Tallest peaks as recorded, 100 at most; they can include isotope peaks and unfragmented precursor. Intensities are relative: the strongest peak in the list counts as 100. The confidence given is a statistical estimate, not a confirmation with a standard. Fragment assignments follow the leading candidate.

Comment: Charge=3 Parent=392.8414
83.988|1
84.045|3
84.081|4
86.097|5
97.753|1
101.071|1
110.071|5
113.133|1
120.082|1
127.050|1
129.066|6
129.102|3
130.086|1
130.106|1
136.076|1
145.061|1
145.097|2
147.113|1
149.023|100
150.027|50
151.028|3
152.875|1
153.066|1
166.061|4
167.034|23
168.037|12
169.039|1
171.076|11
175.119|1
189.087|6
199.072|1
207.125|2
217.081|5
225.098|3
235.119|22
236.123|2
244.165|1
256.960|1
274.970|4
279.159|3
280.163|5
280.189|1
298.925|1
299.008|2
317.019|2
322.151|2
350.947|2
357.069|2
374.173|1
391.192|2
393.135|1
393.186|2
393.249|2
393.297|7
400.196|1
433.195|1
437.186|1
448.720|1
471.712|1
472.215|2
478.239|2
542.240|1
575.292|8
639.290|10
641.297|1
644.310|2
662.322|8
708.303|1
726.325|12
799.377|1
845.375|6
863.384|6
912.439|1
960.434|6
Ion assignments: 175.12 = y1 +R, 542.24 = y4 +GM(ox)Y, 639.29 = y5 +P, 726.33 = y6 +S, 863.38 = y7 +H, 960.43 = y8 +P, 217.08 = b2 +TD, 478.24 = y4-CH4SO, 575.29 = y5-CH4SO, 662.32 = y6-CH4SO, 845.38 = y7-H2O, 471.71 = y8-H2O^2+, 199.07 = b2-H2O, 189.09 = a2, 322.15 = int(PHS), 110.07 = immonium H, 136.08 = immonium Y
First choice: TDPHSPGM(ox)YR
Certainty: secure, 98%
Could also be: none
Modified residues: oxidation on M8 | Calculated monoisotopic mass: 1175.5030 Da | Error: -0.5 ppm | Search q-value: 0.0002 | Observed mass: 1175.502 Da

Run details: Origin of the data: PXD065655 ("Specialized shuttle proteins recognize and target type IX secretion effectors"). organism=Flavobacterium johnsoniae. Recorded for this sample: strain: CJ1827 (streptomycin-resistant derivative of ATCC 17061); material: cell lysate; medium: Casitone Yeast Extract (CYE); extract: anti-GFP co-immunoprecipitation after DSSO cross-linking. Digested with trypsin. Instrument for these spectra: Q Exactive Plus. Note that fragments of known charge are reported as if singly charged.